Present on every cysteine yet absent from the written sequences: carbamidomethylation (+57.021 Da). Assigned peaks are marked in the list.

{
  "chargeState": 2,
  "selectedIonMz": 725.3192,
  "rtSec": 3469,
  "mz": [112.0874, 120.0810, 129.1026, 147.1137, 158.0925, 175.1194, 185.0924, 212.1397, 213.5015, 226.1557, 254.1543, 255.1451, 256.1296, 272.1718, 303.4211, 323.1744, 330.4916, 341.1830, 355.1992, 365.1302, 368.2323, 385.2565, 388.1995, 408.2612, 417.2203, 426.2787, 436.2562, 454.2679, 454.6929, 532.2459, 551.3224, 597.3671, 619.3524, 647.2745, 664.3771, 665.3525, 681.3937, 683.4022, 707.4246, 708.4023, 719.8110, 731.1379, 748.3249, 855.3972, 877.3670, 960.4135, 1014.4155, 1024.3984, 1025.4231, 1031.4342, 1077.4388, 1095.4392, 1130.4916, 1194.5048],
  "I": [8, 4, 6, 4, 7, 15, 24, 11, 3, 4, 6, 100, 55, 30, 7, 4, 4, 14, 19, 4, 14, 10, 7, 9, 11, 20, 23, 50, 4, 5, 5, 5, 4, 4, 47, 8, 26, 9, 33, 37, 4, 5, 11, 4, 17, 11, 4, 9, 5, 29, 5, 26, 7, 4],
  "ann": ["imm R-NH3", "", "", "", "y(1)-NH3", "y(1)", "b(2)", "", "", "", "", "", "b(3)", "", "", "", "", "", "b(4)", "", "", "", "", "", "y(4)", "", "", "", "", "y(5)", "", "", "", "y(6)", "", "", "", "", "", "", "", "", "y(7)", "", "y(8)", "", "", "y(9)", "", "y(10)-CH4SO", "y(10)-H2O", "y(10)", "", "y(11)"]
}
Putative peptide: (+42.01)-AAAVAM(+15.99)ETDDAGNR
ID confidence: confident
Modified residues: acetylation on the N-terminus and oxidation on M6
Elemental formula: C56H92N18O25S
Precursor error: +2.5 ppm
Intensity explained: 31%
Bond coverage: 10 of 13
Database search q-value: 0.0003
Protein: Mediator of RNA polymerase II transcription subunit 31 (MED31, Q9Y3C7)
Location: 2-15
Organism: Homo sapiens
Observed mass: 1448.624 Da
Residues whose order the peaks leave open: A1-A2, A11-N13

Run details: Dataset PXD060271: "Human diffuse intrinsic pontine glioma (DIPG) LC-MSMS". This one is from Homo sapiens. Protease: trypsin. These are HCD spectra acquired on Q Exactive HF.